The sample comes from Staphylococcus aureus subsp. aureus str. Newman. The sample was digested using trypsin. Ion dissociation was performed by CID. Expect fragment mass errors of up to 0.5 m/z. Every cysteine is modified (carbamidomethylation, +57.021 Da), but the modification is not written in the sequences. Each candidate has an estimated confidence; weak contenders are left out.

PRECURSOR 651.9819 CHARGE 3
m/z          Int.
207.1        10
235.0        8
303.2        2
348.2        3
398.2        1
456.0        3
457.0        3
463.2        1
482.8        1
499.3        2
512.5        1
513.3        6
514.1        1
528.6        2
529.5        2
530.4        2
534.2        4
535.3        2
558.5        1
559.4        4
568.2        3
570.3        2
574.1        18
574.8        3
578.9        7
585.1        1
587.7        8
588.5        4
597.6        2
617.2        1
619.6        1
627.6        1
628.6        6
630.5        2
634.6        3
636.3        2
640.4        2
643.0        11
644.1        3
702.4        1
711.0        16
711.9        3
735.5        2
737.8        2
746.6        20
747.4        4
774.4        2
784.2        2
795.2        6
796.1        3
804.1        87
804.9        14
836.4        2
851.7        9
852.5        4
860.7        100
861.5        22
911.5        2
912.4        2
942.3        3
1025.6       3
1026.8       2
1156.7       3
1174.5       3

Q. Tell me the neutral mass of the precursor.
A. In daltons, 1952.924, from (m/z − 1.00728) × 3.

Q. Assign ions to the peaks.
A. a_2+ (207.1) | b_2+ (235.0) | b_3+ (348.2) | b_5+ (534.2) | b_5+ iso1 (535.3) | y_15+++ (574.1) | y_12++ (711.0) | y_13++ (746.6) | y_14++ (804.1) | y_7+ (836.4) | y_15-H2O++ (851.7) | y_15++ (860.7)

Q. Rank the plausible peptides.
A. AYIDAINNDKTSYSHNK
ID confidence: 0.99
Other candidates: none in contention